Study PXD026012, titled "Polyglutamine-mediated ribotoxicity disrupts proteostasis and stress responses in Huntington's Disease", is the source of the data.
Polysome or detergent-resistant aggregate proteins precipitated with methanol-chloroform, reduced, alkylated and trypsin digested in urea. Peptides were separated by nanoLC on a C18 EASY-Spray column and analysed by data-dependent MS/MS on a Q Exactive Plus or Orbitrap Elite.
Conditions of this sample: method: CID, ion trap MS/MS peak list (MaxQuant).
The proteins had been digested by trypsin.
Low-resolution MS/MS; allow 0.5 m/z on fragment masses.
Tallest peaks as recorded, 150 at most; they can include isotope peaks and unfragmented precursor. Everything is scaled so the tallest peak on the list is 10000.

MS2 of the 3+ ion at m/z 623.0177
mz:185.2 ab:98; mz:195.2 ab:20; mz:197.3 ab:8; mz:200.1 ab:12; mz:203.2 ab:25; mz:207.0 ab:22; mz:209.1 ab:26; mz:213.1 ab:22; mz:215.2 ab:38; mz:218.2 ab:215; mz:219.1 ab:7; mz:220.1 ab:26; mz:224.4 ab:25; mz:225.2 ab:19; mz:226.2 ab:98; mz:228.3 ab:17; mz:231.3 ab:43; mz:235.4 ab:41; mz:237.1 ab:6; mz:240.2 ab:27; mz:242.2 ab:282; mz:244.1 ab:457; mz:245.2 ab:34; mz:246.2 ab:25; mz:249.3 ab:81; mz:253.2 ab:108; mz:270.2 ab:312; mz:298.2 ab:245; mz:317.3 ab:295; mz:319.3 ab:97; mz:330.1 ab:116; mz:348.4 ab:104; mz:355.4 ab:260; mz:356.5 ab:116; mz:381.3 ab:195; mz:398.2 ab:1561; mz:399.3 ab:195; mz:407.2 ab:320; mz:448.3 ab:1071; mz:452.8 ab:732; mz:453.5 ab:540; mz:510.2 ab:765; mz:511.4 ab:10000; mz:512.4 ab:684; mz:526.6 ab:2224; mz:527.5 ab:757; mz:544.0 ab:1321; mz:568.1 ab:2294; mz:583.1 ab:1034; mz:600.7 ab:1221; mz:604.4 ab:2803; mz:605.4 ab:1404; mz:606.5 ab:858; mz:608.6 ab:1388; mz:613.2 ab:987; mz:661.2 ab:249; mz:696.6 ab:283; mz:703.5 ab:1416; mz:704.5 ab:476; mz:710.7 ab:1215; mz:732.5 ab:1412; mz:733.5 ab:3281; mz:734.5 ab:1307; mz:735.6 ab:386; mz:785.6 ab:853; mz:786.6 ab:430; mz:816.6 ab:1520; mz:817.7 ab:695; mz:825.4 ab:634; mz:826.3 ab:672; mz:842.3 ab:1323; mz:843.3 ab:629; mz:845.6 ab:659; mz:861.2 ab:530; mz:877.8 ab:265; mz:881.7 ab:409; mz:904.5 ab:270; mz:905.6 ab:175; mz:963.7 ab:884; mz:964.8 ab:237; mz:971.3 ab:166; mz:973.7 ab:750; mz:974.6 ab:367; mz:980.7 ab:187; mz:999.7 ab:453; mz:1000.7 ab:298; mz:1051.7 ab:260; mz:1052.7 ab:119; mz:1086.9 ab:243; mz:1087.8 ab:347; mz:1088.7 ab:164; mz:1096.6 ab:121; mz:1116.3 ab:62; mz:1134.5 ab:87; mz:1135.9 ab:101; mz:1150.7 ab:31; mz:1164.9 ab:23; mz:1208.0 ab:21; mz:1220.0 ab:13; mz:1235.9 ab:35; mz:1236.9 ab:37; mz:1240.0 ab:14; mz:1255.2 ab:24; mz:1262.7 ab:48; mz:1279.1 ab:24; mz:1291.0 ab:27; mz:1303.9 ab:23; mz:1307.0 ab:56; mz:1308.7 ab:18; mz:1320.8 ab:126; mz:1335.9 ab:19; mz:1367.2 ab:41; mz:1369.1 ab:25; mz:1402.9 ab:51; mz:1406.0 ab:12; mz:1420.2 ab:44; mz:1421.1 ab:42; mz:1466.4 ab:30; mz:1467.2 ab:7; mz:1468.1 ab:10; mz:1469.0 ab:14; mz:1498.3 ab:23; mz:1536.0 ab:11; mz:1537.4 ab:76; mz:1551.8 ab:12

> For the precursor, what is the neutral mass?
Taking the proton mass 1.00728 off the m/z and then multiplying by 3 gives 1866.031 Da.

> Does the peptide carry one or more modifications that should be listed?
Yes - carbamylation on K9.

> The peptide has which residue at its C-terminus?
K, lysine.

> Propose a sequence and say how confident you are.
IAIYELLFK[+43.0058]EGVMVAK
P(correct): 90%
Not ruled out: n/a

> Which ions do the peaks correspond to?
y2 = 218.2, a3 = 270.2, b3 = 298.2, y3 = 317.3, y4 = 448.3, y8++ = 452.8, y9++ = 526.6, b9++ = 568.1, y10++ = 583.1, y6 = 604.4, y6 13C = 605.4, b6 = 703.5, b6 13C = 704.5, b12++ = 710.7, y7 = 733.5, y7 13C = 734.5, y13++ = 785.6, b7 = 816.6, b7 13C = 817.7, b14++ = 825.4, y14++ = 842.3, b15++ = 861.2, y15++ = 877.8, y8 = 904.5, y8 13C = 905.6, b8 = 963.7, b8 13C = 964.8, y9 = 1051.7, y9 13C = 1052.7

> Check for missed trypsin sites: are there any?
Missed cleavages: none.

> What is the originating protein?
Small ribosomal subunit protein eS10 (RPS10, P46783, Homo sapiens), residues 9 to 24 (other genes whose proteins hold it: 2).

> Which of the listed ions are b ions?
b3, b6, b7, b8, b9, b12, b14 and b15.

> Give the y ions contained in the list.
y2, y3, y4, y6, y7, y8, y9, y10, y13, y14 and y15.